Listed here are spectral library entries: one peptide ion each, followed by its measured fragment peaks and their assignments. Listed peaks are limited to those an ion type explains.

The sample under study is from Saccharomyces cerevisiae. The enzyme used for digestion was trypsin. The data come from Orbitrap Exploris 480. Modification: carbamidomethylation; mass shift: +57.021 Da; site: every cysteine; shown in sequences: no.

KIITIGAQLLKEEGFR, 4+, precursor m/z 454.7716
101.071 : 5012 "immonium Q"
120.081 : 9999 "immonium F"
129.066 : 2472 "int. GA"
175.118 : 1896 "y_1"
383.196 : 2138 "y_6(2+)"
438.314 : 2002 "b_4-H2O"
439.739 : 2674 "y_7(2+)"
496.286 : 3227 "y_8(2+)"
508.251 : 3432 "y_4"
551.802 : 5633 "y_9-NH3(2+)"
624.343 : 7751 "y_11(2+)"
626.433 : 2379 "b_6"
637.299 : 6554 "y_5"
765.386 : 6688 "y_6"
878.475 : 3574 "y_7"
991.557 : 2648 "y_8"
Match confidence: 0.99

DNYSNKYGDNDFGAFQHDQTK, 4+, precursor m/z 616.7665
101.071 : 1069 "immonium Q"
110.071 : 965 "immonium H"
120.081 : 8373 "immonium F"
129.102 : 5927 "y_1-H2O"
130.086 : 1059 "y_1-NH3"
136.076 : 9999 "immonium Y"
147.113 : 1504 "y_1"
202.082 : 2411 "a_2"
205.098 : 626 "int. FG"
212.066 : 1503 "b_2-H2O"
213.050 : 2251 "b_2-NH3"
230.077 : 6835 "b_2"
243.147 : 862 "int. NK"
248.161 : 1240 "y_2"
276.134 : 1071 "int. FQ"
358.210 : 625 "y_3-H2O"
359.192 : 795 "y_3-NH3"
376.218 : 801 "y_3"
452.220 : 1738 "y_7(2+)"
487.741 : 962 "y_8(2+)"
491.246 : 2036 "y_4"
516.248 : 3759 "y_9(2+)"
589.784 : 2491 "y_10(2+)"
624.287 : 608 "y_16(3+)"
628.304 : 4187 "y_5"
647.292 : 969 "y_11(2+)"
691.312 : 725 "y_18(3+)"
704.316 : 618 "y_12(2+)"
738.354 : 756 "y_6-H2O"
739.337 : 1531 "y_6-NH3"
756.366 : 1875 "y_6"
790.342 : 1936 "y_14(2+)"
863.359 : 819 "y_15-NH3(2+)"
871.877 : 1905 "y_15(2+)"
885.390 : 577 "b_7"
903.435 : 3203 "y_7"
974.470 : 1153 "y_8"
1014.455 : 643 "y_9-NH3"
1031.490 : 3960 "y_9"
1057.415 : 810 "b_9"
1178.571 : 1055 "y_10"
Match confidence: 0.99

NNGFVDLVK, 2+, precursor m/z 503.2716
120.081 : 9058 "immonium F"
129.102 : 9999 "y_1-H2O"
130.086 : 4463 "y_1-NH3"
147.113 : 8239 "y_1"
212.067 : 2699 "b_2-NH3"
229.094 : 2134 "b_2"
246.182 : 2041 "y_2"
269.090 : 1170 "b_3-NH3"
359.267 : 2764 "y_3"
474.293 : 5529 "y_4"
573.360 : 7203 "y_5"
720.432 : 2796 "y_6"
777.454 : 5524 "y_7"
874.469 : 1315 "y_8-NH3"
Match confidence: 0.99

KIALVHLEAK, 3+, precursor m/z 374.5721
110.071 : 9134 "immonium H"
129.102 : 9999 "y_1-H2O"
130.086 : 2420 "y_1-NH3"
147.113 : 4671 "y_1"
201.123 : 2032 "y_2-NH3"
214.193 : 1106 "a_2"
218.152 : 2491 "y_2"
299.172 : 1417 "y_5(2+)"
323.208 : 2012 "b_6-NH3(2+)"
329.184 : 1597 "y_3-H2O"
331.726 : 1432 "b_6(2+)"
368.898 : 1713 "parent-NH3(3+)"
405.247 : 1481 "y_7(2+)"
440.767 : 3127 "y_8(2+)"
460.278 : 2469 "y_4"
497.306 : 1267 "y_9(2+)"
508.353 : 1369 "b_5-NH3"
597.334 : 4207 "y_5"
696.402 : 3423 "y_6"
809.491 : 2170 "y_7"
880.534 : 1939 "y_8"
Match confidence: 0.99